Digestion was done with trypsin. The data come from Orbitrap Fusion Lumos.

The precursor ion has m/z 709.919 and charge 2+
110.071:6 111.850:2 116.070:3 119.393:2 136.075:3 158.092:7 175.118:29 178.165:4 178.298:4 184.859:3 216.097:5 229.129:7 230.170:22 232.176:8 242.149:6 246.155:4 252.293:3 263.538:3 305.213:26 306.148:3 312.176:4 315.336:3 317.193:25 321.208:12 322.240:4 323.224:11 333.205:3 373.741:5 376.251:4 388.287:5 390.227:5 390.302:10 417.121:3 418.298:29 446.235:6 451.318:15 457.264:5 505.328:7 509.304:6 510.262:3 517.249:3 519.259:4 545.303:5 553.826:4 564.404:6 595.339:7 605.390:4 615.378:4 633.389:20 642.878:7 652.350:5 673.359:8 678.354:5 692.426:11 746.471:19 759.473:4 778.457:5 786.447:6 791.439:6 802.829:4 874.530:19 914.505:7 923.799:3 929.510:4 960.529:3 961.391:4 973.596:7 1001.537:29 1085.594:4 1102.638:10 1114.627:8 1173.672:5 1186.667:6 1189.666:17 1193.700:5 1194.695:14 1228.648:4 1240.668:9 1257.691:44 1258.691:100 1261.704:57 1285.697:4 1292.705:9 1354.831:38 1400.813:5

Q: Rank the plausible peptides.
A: (+304.21)-LSQLQVEAAR, probability 99%

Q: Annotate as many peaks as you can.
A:
b1: 418.298
y9: 1001.537
y1: 175.118
cleaved tag: 305.213
y3: 317.193
b3: 633.389
b4: 746.471
b5: 874.530
b7: 1102.638
a1: 390.302
y6: 673.359
y2-NH3: 229.129
b2: 505.328
b6: 973.596
y8: 914.505
y1-NH3: 158.092
y4: 446.235
y7: 786.447
y5: 545.303
b8: 1173.672
b3-H2O: 615.378
y2: 246.155
a3: 605.390

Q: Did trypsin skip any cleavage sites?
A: None were missed.

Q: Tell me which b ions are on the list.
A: b1, b2, b3, b4, b5, b6, b7 and b8.

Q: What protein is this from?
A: RNA-binding protein 27 (Rbm27, Q5SFM8), residues 927 to 936.

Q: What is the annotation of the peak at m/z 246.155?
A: What appears at m/z 246.155 is y2, namely the last 2 residues (AR), charge 1+.